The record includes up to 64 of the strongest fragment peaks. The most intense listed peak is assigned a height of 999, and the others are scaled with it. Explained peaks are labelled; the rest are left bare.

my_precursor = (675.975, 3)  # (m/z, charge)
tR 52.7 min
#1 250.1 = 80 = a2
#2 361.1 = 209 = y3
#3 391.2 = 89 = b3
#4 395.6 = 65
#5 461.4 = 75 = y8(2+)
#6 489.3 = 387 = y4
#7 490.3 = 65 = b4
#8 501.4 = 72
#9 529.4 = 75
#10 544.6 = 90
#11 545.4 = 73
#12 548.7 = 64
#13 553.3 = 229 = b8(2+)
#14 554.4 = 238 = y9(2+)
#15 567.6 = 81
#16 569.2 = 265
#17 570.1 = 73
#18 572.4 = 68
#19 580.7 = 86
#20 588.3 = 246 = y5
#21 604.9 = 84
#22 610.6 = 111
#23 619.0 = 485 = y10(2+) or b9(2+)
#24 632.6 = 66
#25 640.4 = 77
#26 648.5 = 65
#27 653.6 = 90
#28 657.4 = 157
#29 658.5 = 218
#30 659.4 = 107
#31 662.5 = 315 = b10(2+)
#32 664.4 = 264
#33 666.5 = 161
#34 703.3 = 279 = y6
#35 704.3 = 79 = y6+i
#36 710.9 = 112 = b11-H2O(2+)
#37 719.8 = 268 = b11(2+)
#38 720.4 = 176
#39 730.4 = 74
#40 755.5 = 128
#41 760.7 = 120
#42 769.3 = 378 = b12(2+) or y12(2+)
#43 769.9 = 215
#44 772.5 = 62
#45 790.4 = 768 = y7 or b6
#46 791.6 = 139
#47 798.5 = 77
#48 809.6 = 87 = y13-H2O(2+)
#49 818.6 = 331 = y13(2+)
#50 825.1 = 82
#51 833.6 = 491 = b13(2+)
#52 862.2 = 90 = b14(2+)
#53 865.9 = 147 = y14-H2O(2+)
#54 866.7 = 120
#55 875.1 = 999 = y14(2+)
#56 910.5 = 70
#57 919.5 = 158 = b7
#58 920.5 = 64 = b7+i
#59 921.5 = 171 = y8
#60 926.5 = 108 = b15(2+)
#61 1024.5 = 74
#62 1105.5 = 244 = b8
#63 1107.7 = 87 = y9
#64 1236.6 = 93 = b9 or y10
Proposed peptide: NYIVHYEWMSDVQGER - 99%
Elemental formula: C90H128N24O28S; Monoisotopic mass: 2024.9051 Da; Matched intensity: 66%; Neutral mass: 2024.903 Da; Order not shown by the fragments: N1-Y2, H5-E7, M9-S10

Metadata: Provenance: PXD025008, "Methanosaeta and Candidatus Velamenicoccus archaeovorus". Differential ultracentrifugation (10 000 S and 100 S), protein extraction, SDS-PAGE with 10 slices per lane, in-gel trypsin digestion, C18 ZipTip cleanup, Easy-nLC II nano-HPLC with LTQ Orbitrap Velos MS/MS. Sample details: run type: fraction series; organism: Methanosaeta and Candidatus Velamenicoccus archaeovorus (enrichment culture); material: cells; medium: methanogenic medium with limonene as carbon source; fraction: gel slice 10. Proteins were cut into peptides with trypsin. The spectra come from LTQ Orbitrap Velos, and fragmentation was by CID. Fragments were measured at unit resolution, so match them within 0.5 m/z.